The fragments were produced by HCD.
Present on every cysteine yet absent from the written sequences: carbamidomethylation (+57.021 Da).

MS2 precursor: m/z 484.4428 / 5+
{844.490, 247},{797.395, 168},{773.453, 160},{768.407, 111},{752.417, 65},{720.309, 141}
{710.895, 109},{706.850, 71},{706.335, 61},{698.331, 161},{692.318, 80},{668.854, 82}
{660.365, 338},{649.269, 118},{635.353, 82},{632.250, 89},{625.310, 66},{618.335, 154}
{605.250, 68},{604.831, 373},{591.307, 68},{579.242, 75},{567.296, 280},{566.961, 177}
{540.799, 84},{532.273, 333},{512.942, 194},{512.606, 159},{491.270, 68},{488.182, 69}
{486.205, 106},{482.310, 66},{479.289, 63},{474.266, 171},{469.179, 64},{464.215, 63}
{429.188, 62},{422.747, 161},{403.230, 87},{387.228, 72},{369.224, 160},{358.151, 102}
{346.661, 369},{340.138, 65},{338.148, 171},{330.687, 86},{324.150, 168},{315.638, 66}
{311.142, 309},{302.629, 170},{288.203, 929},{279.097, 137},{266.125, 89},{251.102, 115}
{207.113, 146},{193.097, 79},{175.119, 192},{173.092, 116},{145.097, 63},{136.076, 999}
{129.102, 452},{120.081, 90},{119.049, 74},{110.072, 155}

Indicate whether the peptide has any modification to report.
No modification to report.

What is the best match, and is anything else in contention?
GYHQYAYDGKDYIALKEDLR (almost certain)

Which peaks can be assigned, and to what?
imm. H = 110.072, imm. Y = 136.076, y1 = 175.119, a2 = 193.097, YD-CO internal = 251.102, HQ internal = 266.125, YD internal = 279.097, y2 = 288.203, y5++ = 330.687, b3-H2O = 340.138, b3 = 358.151, y6++ = 387.228, y3 = 403.230, y7++ = 422.747, YHQ internal = 429.188, YDGK internal = 464.215, b4-NH3 = 469.179, y12+++ = 474.266, y8++ = 479.289, b4 = 486.205, y13+++ = 512.606, y13+++ isotope = 512.942, y4 = 532.273, y14+++ = 566.961, y14+++ isotope = 567.296, y10++ = 618.335, b5-NH3 = 632.250, b5 = 649.269, y5 = 660.365, a6 = 692.318, y12++ = 710.895, b6 = 720.309, y13++ = 768.407, y6 = 773.453, y7 = 844.490

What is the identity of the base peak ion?
The annotation at m/z 136.076 is imm. Y, which stands for the immonium ion of tyrosine.

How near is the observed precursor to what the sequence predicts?
The expected m/z is 484.4403, making the error +5.1 ppm.

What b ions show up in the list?
b3, b4, b5 and b6.